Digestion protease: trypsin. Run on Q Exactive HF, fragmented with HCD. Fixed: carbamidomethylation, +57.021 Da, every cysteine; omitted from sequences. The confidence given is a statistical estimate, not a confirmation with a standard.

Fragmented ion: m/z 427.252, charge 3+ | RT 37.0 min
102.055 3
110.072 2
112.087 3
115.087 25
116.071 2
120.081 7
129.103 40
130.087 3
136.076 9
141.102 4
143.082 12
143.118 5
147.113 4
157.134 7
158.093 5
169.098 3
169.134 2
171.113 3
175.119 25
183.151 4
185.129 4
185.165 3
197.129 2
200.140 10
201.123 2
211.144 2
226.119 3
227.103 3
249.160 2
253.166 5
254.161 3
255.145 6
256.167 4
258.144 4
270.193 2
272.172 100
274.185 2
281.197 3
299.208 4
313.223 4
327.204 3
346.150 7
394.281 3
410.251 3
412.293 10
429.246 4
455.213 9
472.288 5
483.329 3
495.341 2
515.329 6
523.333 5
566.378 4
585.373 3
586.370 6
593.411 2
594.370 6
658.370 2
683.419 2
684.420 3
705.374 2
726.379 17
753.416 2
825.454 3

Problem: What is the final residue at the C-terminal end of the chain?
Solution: R, that is, arginine.

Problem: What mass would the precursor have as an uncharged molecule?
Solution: With 1.00728 as the proton mass, (m/z − 1.00728) × 3 = 1278.734 Da.

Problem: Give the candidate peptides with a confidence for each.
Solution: AALAKVPELDPR [confident, 99%]

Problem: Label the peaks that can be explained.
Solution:
  272.172 y2
  115.087 a2
  175.119 y1
  726.379 y6
  143.082 b2
  412.293 int LAKV
  200.140 int AK
  455.213 int PELD
  157.134 int AL-28
  255.145 y2-17
  158.093 y1-17
  256.167 b3
  299.208 a4
  185.129 int AL
  313.223 int LAK
  227.103 int PE
  825.454 y7
  102.055 immonium E
  112.087 immonium R-17
  254.161 y2-18
  327.204 b4
  169.134 int VP-28
  197.129 int VP

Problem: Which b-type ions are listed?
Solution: b2, b3 and b4.

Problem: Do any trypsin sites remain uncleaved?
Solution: Cleavage was missed after K5, for a total of 1.

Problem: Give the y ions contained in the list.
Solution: y1, y2, y6 and y7.

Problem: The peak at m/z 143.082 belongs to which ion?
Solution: The annotation at m/z 143.082 is b2, which stands for the first 2 residues (AA), charge 1+.